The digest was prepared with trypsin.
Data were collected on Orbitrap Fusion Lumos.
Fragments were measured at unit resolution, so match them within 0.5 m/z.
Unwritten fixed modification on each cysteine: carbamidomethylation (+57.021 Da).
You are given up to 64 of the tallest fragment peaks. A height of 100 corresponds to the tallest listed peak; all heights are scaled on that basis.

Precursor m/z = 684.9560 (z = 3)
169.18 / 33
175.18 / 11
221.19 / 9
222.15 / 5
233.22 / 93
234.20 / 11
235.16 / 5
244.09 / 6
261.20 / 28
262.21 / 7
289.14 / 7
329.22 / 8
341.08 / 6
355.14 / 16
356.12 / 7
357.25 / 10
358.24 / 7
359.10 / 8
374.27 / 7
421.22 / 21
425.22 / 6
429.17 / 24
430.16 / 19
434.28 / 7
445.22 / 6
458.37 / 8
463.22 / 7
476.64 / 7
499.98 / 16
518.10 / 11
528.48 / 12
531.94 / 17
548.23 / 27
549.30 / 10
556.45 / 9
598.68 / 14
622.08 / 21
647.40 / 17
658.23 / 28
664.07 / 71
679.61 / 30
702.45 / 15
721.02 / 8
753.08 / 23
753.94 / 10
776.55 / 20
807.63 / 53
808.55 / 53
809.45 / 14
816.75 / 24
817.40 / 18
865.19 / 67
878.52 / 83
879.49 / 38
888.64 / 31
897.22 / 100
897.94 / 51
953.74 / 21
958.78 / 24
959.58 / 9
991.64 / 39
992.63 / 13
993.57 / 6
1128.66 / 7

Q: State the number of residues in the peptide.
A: It contains 16 residues.

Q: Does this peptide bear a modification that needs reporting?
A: Yes. Mods: oxidation on M1 and oxidation on M5.

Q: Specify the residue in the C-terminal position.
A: Arginine [R].

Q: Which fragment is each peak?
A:
ion	m/z
y1+ +R	175.18
y3+ +CV	434.28
y4+ +N	548.23
y5+ +V	647.40
y6+ +C	807.63
y7+ +A	878.52
y8+ +L	991.64
y9+ +H	1128.66
y10++ +N	622.08
y11++ +D	679.61
y12++ +M(ox)	753.08
y13++ +Q	816.75
y14++ +C	897.22
y14+++	598.68
y15++ +L	953.74
b2+ +M(ox)L	261.20
b3+ +C	421.22
b8++	531.94
a2+	233.22
y7+ isotope	879.49
y8+ isotope	992.63

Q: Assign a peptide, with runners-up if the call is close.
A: M(ox)LCQM(ox)DNHLACVNCVR [confident]

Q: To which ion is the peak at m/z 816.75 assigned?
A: m/z 816.75 corresponds to y13++, i.e. the last 13 residues (QMDNHLACVNCVR), charge 2+.

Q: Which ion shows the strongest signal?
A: m/z 897.22 corresponds to y14++, i.e. the last 14 residues (CQMDNHLACVNCVR), charge 2+.